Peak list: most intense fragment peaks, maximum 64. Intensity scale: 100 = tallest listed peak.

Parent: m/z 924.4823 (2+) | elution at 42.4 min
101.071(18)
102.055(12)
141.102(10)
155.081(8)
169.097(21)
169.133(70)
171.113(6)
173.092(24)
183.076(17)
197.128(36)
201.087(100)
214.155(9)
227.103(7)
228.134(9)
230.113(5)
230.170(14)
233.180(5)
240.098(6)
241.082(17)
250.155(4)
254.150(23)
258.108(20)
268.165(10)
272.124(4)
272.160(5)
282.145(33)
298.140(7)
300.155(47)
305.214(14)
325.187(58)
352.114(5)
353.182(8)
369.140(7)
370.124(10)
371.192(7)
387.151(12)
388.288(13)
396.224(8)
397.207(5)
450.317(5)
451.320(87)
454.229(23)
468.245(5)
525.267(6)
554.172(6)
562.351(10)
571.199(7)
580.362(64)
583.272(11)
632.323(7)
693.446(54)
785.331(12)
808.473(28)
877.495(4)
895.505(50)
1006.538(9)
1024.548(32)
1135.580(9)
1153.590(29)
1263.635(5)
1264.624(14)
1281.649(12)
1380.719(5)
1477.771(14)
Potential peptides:
  EAVAPVQEESDLEK(+304.21) [secure]
Modifications: a TMTpro tag on K14
Precursor error: +0.8 ppm
Cleavages seen: 12 of 13
Species: Homo sapiens
Peak annotations:
101.071(18) <Q immonium>
102.055(12) <a1>
141.102(10) <int AP-CO>
155.081(8) <?>
169.097(21) <int AP>
169.133(70) <int PV-CO>
171.113(6) <int AV>
173.092(24) <a2>
183.076(17) <b2-H2O>
197.128(36) <int PV>
201.087(100) <b2>
214.155(9) <?>
227.103(7) <?>
228.134(9) <int VQ>
230.113(5) <int QE-CO>
230.170(14) <?>
233.180(5) <?>
240.098(6) <int QE-H2O>
241.082(17) <?>
250.155(4) <?>
254.150(23) <?>
258.108(20) <int QE>
268.165(10) <int VAP>
272.124(4) <?>
272.160(5) <a3>
282.145(33) <b3-H2O>
298.140(7) <?>
300.155(47) <b3>
305.214(14) <tag ion>
325.187(58) <int PVQ>
352.114(5) <?>
353.182(8) <b4-H2O>
369.140(7) <int QEE-H2O>
370.124(10) <?>
371.192(7) <b4>
387.151(12) <int QEE>
388.288(13) <?>
396.224(8) <int APVQ>
397.207(5) <?>
450.317(5) <?>
451.320(87) <y1>
454.229(23) <int PVQE>
468.245(5) <b5>
525.267(6) <?>
554.172(6) <?>
562.351(10) <y2-H2O>
571.199(7) <?>
580.362(64) <y2>
583.272(11) <int PVQEE>
632.323(7) <y8-H2O²⁺>
693.446(54) <y3>
785.331(12) <?>
808.473(28) <y4>
877.495(4) <y5-H2O>
895.505(50) <y5>
1006.538(9) <y6-H2O>
1024.548(32) <y6>
1135.580(9) <y7-H2O>
1153.590(29) <y7>
1263.635(5) <y8-H2O>
1264.624(14) <y8-NH3>
1281.649(12) <y8>
1380.719(5) <y9>
1477.771(14) <y10>

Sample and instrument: The sample under study is from Homo sapiens. PC3 cells treated with gemfibrozil or DMSO, heat-challenged at several temperatures, soluble proteins digested, TMT16 labelled and pooled per temperature, fractionated offline, analysed on a Q Exactive. Recorded for this sample: strain: PC3; fraction: 12. Proteins were cut into peptides with trypsin. Tandem mass spectra were obtained on Q Exactive by means of HCD fragmentation.